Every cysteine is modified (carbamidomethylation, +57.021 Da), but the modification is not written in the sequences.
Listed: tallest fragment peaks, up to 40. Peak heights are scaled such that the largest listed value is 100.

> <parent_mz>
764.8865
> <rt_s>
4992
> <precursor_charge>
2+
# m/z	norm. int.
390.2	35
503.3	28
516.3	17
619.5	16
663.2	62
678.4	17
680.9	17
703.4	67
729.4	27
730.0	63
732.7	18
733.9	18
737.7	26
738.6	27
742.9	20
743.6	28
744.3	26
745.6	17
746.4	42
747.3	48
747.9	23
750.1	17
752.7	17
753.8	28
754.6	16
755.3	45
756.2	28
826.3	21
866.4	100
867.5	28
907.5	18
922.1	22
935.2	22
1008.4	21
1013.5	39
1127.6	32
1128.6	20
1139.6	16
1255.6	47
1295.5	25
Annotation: y8 = 866.4, y7 = 703.4, b6 = 663.2, y11 = 1255.6, y9 = 1013.5, y4 = 390.2, y10 = 1127.6, y8 M+1 = 867.5, y5 = 503.3, b12 = 1295.5, b7 = 826.3, b9-H2O = 1008.4, y10 M+1 = 1128.6, b5 = 516.3, b10 = 1139.6
Putative peptide: GTDQNFYSLLGVSK, probability 99%
Modifications: none
Monoisotopic mass: 1527.7569 Da
Share of listed intensity explained: 46%
Bond coverage: 8 of 13
Organism: Rattus norvegicus
Observed mass: 1527.758 Da
Cleavage: one end was not made by the enzyme
Residues the ladder does not order: G1-D3, S8-L9, G11-V12, S13-K14

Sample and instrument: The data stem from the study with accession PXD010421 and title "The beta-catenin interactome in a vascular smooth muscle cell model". The origin of the sample is Rattus norvegicus. Conditions of this sample: strain: A10 (ATCC CRL-1476); material: aortic vascular smooth muscle cells; medium: high glucose DMEM with 10% fetal bovine serum; treatment: rabbit serum control pull-down; extract: immunoprecipitate eluate. Digestion: trypsin. The instrument in this experiment was LTQ Orbitrap Elite; ions were fragmented by CID. MS2 resolution: low (0.5 m/z tolerance).